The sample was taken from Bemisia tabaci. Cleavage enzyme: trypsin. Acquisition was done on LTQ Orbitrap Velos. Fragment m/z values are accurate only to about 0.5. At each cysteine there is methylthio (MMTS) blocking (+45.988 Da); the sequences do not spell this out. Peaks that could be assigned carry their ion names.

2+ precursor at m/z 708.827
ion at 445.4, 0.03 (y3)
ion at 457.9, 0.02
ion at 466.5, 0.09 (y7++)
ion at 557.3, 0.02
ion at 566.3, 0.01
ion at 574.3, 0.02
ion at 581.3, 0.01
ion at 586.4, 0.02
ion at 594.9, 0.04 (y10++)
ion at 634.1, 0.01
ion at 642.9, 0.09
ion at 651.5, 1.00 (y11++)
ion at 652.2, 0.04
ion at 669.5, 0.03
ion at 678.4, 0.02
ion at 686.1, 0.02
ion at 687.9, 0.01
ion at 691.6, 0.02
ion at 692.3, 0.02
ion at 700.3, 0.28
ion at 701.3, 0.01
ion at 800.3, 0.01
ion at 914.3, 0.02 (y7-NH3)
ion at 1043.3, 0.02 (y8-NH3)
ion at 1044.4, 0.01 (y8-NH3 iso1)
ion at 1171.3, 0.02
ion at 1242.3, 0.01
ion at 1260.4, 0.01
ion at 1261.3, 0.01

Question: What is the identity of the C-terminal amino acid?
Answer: R, that is, arginine.

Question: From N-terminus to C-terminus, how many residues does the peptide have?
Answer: The peptide has 12 residues.

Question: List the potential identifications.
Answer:
1) DIGAENNEENRR [0.99]

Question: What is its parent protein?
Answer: Fructose-bisphosphate aldolase (BEMITA_LOCUS3829, A0A9P0A1T8), residues 46 to 57; it is shared, with other genes numbering 1.

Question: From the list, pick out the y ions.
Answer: y3, y7, y10 and y11.

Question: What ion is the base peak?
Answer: m/z 651.5 represents y11++, namely the last 11 residues (IGAENNEENRR), charge 2+.